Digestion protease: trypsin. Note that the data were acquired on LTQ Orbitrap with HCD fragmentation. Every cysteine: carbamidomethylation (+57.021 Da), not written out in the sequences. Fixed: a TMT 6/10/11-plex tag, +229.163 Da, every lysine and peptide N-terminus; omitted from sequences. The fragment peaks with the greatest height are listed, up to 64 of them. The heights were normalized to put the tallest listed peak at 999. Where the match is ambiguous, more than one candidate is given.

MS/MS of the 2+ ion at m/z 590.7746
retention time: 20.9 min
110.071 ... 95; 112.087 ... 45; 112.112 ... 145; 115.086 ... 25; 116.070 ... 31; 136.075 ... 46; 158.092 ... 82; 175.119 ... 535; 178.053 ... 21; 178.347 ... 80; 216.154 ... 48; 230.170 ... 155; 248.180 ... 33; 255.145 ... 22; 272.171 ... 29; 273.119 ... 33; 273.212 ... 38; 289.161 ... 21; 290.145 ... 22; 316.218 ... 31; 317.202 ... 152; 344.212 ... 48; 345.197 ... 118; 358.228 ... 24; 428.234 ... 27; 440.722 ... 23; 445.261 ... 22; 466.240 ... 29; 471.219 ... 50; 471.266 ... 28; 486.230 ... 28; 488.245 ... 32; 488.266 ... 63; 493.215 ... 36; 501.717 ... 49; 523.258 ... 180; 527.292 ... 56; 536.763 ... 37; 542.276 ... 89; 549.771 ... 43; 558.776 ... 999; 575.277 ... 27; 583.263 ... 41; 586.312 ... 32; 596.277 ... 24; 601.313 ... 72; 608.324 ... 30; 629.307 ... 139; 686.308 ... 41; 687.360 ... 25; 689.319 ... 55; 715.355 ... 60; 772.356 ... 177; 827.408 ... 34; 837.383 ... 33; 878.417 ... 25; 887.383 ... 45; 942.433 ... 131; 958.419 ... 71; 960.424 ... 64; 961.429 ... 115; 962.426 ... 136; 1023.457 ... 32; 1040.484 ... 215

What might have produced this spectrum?
DM(ox)NSPTDR - 0.99

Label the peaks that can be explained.
558.776 [precursor-CH4SO++], 175.119 [y1+], 772.356 [y7-CH4SO+], 230.170 [whole tag], 317.202 [a1+], 629.307 [b4-CH4SO+], 942.433 [b7-CH4SO+], 345.197 [b1+], 542.276 [b3-CH4SO+], 158.092 [y1-NH3+], 689.319 [y6+], 471.219 [y4-NH3+], 112.087 [imm R-NH3], 827.408 [b6-CH4SO+], 273.119 [y2-NH3+], 488.245 [y4+], 575.277 [y5+], 428.234 [b2-CH4SO+], 290.145 [y2+]

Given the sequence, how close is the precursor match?
Expected m/z 590.7769; deviation -3.9 ppm.

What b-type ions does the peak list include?
b1.

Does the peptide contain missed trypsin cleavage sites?
The peptide contains none.